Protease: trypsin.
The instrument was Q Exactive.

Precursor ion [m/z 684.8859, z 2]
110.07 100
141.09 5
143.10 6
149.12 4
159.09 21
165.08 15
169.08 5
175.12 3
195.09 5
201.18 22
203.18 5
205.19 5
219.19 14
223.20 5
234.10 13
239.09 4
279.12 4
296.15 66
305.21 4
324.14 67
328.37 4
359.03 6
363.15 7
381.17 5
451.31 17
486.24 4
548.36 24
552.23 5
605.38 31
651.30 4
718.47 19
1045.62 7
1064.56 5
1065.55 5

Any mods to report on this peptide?
Yep: an iTRAQ 8-plex tag on K10.

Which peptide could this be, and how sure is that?
HWGGNVLGPK[+304.2054]
Confidence: 0.99

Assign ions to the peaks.
y1 +K[+304.2054] 451.31; y2 +P 548.36; y3 +G 605.38; y4 +L 718.47; y8 1045.62; b2 +HW 324.14; b3 +G 381.17; b5 +GN 552.23; b6 +V 651.30; b3-H2O 363.15; a2 296.15; H immonium 110.07; W immonium 159.09; whole tag 305.21

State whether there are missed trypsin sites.
No.

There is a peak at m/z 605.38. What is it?
The ion y3 accounts for m/z 605.38: the last 3 residues (GPK), charge 1+.